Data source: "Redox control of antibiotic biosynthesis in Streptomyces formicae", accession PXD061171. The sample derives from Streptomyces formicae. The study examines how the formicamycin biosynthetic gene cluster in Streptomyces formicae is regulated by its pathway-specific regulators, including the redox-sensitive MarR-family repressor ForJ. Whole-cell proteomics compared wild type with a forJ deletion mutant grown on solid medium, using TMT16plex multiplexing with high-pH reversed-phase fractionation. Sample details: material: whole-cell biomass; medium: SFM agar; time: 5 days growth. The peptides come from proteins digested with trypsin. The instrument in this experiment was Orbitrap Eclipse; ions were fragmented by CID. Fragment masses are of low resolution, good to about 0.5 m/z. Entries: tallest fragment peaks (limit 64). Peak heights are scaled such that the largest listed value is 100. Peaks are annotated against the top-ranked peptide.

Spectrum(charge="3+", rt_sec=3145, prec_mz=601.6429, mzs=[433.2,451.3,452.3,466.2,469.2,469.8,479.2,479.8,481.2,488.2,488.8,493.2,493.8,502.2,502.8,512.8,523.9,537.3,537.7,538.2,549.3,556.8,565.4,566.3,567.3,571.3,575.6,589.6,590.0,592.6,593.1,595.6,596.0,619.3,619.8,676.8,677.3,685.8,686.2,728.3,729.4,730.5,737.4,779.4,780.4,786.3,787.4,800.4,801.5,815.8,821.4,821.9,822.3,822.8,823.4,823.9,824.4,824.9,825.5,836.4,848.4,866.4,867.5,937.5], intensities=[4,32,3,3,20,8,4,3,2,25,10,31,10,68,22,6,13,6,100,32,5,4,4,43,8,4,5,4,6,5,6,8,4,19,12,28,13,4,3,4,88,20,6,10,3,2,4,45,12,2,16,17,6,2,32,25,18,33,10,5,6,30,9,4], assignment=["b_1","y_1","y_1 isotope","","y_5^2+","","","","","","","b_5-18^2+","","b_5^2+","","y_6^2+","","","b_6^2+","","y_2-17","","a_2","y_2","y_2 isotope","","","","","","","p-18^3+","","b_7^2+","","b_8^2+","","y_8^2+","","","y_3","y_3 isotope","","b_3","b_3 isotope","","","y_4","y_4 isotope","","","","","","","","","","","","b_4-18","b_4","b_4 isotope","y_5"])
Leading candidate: (+304.21)-QC(+57.02)WSHAYDK(+304.21)
Confidence in the match: confident
Molecular formula: C68[13C]14H121N17[15N]4O22S | Mass error: +0.1 ppm | Matched intensity: 61% | Observed mass: 1801.907 Da | Order not fixed by the main ion series: C2-W3